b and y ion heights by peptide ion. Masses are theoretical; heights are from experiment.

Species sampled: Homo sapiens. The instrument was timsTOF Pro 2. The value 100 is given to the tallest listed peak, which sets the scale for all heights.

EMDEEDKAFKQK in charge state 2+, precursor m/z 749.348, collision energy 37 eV
m/z 993.536, Int. 100 <y(8)>
m/z 749.467, Int. 69 <y(6)>
m/z 1237.606, Int. 69 <y(10)>
m/z 505.160, Int. 68 <b(4)>
m/z 403.266, Int. 65 <y(3)>
m/z 275.171, Int. 59 <y(2)>
m/z 948.362, Int. 41 <b(8)>
m/z 1223.525, Int. 36 <b(10)>
m/z 1122.579, Int. 31 <y(9)>

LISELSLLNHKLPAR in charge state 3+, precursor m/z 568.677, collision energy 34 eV
m/z 361.227, Int. 100 <y(6) 2+>
m/z 739.428, Int. 89 <y(13) 2+>
m/z 531.333, Int. 71 <y(9) 2+>
m/z 343.209, Int. 65 <y(3)>
m/z 631.391, Int. 45 <y(11) 2+>
m/z 948.574, Int. 44 <y(8)>
m/z 314.207, Int. 43 <b(3)>
m/z 584.388, Int. 40 <y(5)>
m/z 574.849, Int. 37 <y(10) 2+>
m/z 721.447, Int. 30 <y(6)>
m/z 1148.690, Int. 27 <y(10)>
m/z 1261.774, Int. 26 <y(11)>
m/z 835.490, Int. 23 <y(7)>
m/z 795.970, Int. 20 <y(14) 2+>
m/z 1061.658, Int. 16 <y(9)>
m/z 456.293, Int. 13 <y(4)>

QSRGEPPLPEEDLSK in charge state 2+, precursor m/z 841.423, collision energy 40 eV
m/z 591.298, Int. 100 <y(5)>
m/z 558.263, Int. 83 <b(5)>
m/z 817.394, Int. 76 <y(7)>
m/z 1091.548, Int. 63 <b(10)>
m/z 962.505, Int. 62 <b(9)>
m/z 720.341, Int. 52 <y(6)>
m/z 865.453, Int. 36 <b(8)>
m/z 1220.591, Int. 29 <b(11)>
m/z 1448.702, Int. 26 <b(13)>
m/z 1335.618, Int. 11 <b(12)>
m/z 1124.583, Int. 10 <y(10)>

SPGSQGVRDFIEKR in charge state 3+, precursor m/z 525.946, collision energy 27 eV
m/z 696.373, Int. 100 <y(12) 2+>
m/z 531.806, Int. 45 <y(8) 2+>
m/z 624.346, Int. 39 <y(10) 2+>
m/z 329.146, Int. 37 <b(4)>
m/z 884.422, Int. 36 <b(9)>
m/z 482.272, Int. 35 <y(7) 2+>
m/z 303.214, Int. 33 <y(2)>
m/z 744.900, Int. 31 <y(13) 2+>
m/z 613.294, Int. 31 <b(7)>
m/z 637.312, Int. 30 <b(12) 2+>
m/z 545.341, Int. 27 <y(4)>
m/z 572.791, Int. 24 <b(11) 2+>
m/z 667.862, Int. 23 <y(11) 2+>
m/z 457.204, Int. 21 <b(5)>
m/z 692.409, Int. 21 <y(5)>
m/z 1273.617, Int. 19 <b(12)>
m/z 807.436, Int. 17 <y(6)>
m/z 560.317, Int. 13 <y(9) 2+>
m/z 963.537, Int. 13 <y(7)>

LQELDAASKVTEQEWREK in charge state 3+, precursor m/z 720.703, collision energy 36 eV
m/z 895.458, Int. 100 <y(15) 2+>
m/z 959.979, Int. 71 <y(16) 2+>
m/z 942.976, Int. 66 <b(16) 2+>
m/z 618.336, Int. 64 <y(4)>
m/z 838.916, Int. 58 <y(14) 2+>
m/z 242.150, Int. 57 <b(2)>
m/z 745.884, Int. 54 <y(12) 2+>
m/z 781.402, Int. 50 <y(13) 2+>
m/z 1004.480, Int. 47 <y(7)>
m/z 599.304, Int. 44 <b(5)>
m/z 1024.008, Int. 43 <y(17) 2+>
m/z 710.365, Int. 40 <y(11) 2+>
m/z 484.277, Int. 37 <b(4)>
m/z 666.849, Int. 37 <y(10) 2+>
m/z 1007.497, Int. 37 <b(17) 2+>
m/z 1055.573, Int. 35 <b(10)>
m/z 432.257, Int. 34 <y(3)>
m/z 875.437, Int. 32 <y(6)>
m/z 528.290, Int. 31 <b(10) 2+>
m/z 670.341, Int. 27 <b(6)>
m/z 1105.527, Int. 25 <y(8)>
m/z 371.193, Int. 20 <b(3)>
m/z 747.378, Int. 16 <y(5)>
m/z 1204.596, Int. 14 <y(9)>
m/z 741.378, Int. 6 <b(7)>

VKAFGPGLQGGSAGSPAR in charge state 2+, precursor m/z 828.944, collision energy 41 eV
m/z 887.433, Int. 100 <y(10)>
m/z 1154.591, Int. 98 <y(13)>
m/z 446.276, Int. 93 <b(4)>
m/z 759.374, Int. 89 <y(9)>
m/z 487.262, Int. 88 <y(5)>
m/z 898.515, Int. 75 <b(9)>
m/z 430.241, Int. 74 <y(4)>
m/z 558.299, Int. 68 <y(6)>
m/z 1000.517, Int. 61 <y(11)>
m/z 645.331, Int. 55 <y(7)>
m/z 1211.613, Int. 54 <y(14)>
m/z 1429.718, Int. 43 <y(16)>
m/z 1057.538, Int. 35 <y(12)>
m/z 1170.627, Int. 32 <b(13)>
m/z 1358.681, Int. 30 <y(15)>
m/z 702.353, Int. 24 <y(8)>
m/z 1099.589, Int. 24 <b(12)>